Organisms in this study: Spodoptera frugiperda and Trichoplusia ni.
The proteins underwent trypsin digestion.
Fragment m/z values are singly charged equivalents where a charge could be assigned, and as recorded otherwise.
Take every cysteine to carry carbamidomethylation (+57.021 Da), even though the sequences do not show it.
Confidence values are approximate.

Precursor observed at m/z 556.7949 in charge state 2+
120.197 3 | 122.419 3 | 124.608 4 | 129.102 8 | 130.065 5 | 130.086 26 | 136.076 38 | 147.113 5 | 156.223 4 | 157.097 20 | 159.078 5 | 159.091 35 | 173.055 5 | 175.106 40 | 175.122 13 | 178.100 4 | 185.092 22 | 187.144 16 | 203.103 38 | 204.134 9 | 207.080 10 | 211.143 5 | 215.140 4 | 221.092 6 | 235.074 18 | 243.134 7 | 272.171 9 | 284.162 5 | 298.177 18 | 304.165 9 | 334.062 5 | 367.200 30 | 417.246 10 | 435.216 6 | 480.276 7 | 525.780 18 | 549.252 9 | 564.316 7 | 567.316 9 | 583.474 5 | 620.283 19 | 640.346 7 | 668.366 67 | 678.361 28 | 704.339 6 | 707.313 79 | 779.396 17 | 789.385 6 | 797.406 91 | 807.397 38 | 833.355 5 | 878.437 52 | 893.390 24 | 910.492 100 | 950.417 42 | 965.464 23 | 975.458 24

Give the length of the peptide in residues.
A total of 10 residues.

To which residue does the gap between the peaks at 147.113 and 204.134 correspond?
Measured gap 57.021 versus residue mass 57.021: a match to glycine (G).

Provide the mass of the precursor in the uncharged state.
1111.575 Da = 2 × (m/z − 1.00728).

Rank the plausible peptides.
TTLETSLYGK
Reliability: secure, 99%

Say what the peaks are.
  910.492 y8
  797.406 y7
  668.366 y6
  175.106 a2
  136.076 Y immonium
  203.103 b2
  367.200 y3
  130.086 y1-NH3
  185.092 b2-H2O
  298.177 b3-H2O
  779.396 y7-H2O
  187.144 int. TL-CO
  204.134 y2
  567.316 y5
  129.102 y1-H2O
  243.134 int. LE
  221.092 int. YG
  147.113 y1
  284.162 y5 2+
  215.140 int. TL